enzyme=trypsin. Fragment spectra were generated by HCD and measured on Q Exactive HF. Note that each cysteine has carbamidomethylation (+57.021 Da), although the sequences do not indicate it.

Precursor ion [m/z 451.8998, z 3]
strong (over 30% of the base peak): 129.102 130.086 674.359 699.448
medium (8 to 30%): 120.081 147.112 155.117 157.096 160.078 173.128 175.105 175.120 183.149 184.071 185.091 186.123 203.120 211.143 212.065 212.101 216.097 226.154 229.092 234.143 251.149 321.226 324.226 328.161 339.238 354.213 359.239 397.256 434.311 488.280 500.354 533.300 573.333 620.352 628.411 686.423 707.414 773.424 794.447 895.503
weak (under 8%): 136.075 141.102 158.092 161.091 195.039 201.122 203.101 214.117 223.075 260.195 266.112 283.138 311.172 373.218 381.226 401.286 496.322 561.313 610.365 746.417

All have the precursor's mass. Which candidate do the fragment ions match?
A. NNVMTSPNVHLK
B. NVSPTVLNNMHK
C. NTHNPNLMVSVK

A.

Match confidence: secure
Marked peaks: 129.102 = y1-H2O; 130.086 = y1-NH3; 147.112 = y1; 212.065 = b2-NH3; 229.092 = b2; 260.195 = y2; 328.161 = b3; 354.213 = y6^2; 397.256 = y3; 496.322 = y4; 610.365 = y5; 707.414 = y6; 794.447 = y7; 895.503 = y8